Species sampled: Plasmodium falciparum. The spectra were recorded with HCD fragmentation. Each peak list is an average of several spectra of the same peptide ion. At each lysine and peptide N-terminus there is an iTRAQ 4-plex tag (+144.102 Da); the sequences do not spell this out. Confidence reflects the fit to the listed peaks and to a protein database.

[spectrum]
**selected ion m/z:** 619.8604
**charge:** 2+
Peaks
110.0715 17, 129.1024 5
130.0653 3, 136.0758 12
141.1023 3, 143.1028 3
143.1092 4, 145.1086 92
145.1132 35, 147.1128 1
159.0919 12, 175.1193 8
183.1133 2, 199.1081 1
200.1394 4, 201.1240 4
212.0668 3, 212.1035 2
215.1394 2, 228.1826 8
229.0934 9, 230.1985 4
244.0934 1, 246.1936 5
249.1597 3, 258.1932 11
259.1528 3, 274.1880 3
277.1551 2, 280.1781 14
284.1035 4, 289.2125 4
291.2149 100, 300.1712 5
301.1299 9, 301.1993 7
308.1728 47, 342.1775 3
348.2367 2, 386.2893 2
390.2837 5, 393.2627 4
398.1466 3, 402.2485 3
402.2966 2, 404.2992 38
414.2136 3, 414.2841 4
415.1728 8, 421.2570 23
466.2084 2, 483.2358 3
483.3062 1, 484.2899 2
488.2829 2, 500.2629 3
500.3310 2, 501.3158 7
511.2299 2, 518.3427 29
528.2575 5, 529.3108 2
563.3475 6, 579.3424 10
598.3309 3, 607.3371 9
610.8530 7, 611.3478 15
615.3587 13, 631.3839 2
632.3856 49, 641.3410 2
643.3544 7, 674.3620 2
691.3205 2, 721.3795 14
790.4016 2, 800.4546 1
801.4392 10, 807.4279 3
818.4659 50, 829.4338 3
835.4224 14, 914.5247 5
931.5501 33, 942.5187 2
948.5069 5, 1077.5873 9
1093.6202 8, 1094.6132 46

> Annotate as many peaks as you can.
291.21 y1, 404.30 y2, 518.34 y3, 632.39 y4, 818.47 y5, 931.55 y6, 308.17 b1, 421.26 b2, 607.34 b3, 721.38 b4, 835.42 b5, 948.51 b6, 274.19 y1-NH3, 386.29 y2-H2O, 500.33 y3-H2O, 501.32 y3-NH3, 615.36 y4-NH3, 801.44 y5-NH3, 914.52 y6-NH3, 280.18 a1, 393.26 a2, 579.34 a3, 807.43 a5, 610.85 parent-H2O(2+), 611.35 parent-NH3(2+), 229.09 NN internal, 300.17 LW internal, 301.13 WN internal, 342.18 NNI internal, 414.21 LWN internal, 415.17 WNN internal, 528.26 LWNN internal, 136.08 imm. Y, 159.09 imm. W, 145.11 intact tag

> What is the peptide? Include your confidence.
* YLWNNIK, 99%

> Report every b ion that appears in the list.
b1, b2, b3, b4, b5 and b6.

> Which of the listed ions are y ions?
y1, y2, y3, y4, y5 and y6.

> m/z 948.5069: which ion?
The identity of the m/z 948.5069 peak is b6: the first 6 residues (YLWNNI), charge 1+.